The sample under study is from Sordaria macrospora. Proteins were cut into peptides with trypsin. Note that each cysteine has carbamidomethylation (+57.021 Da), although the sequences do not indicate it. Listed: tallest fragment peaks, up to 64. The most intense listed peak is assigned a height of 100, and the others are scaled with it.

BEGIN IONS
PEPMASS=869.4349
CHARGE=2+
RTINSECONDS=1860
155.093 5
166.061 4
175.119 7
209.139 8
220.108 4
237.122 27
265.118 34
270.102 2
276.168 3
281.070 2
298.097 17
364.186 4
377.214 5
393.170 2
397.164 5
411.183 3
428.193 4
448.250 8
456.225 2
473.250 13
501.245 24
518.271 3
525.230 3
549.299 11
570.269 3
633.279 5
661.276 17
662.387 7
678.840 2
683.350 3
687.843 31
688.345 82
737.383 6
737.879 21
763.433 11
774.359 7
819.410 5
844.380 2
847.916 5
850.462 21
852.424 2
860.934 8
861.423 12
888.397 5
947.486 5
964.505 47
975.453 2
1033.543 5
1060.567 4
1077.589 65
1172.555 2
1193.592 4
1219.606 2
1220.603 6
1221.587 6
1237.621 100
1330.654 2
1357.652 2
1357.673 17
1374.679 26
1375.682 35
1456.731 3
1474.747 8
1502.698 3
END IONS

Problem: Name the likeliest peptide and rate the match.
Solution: TYVHCLNSTLTATTR - secure, 99%

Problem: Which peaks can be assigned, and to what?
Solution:
ion	m/z
y1	175.119
a2	237.122
b2	265.118
internal HC-CO	270.102
y2	276.168
internal HC	298.097
b3	364.186
y3	377.214
internal VHC	397.164
internal HCL	411.183
y4	448.250
a4	473.250
b4	501.245
y5	549.299
a5	633.279
b5	661.276
y6	662.387
y12-H2O++	678.840
y12++	687.843
y13++	737.383
y7	763.433
b6	774.359
y8	850.462
b7	888.397
y9-NH3	947.486
y9	964.505
y10-NH3	1060.567
y10	1077.589
y11-H2O	1219.606
y11-NH3	1220.603
y11	1237.621
y12-NH3	1357.652
y12	1374.679
y12 13C	1375.682
y13-NH3	1456.731

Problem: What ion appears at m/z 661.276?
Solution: At m/z 661.276 the ion is b5, which denotes the first 5 residues (TYVHC), charge 1+.

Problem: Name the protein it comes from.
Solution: serine--tRNA ligase (SMACR_07013, A0A8S8ZA81), residues 398 to 412.

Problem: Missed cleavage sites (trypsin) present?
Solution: None present.

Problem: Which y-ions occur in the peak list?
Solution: y1, y2, y3, y4, y5, y6, y7, y8, y9, y10, y11, y12 and y13.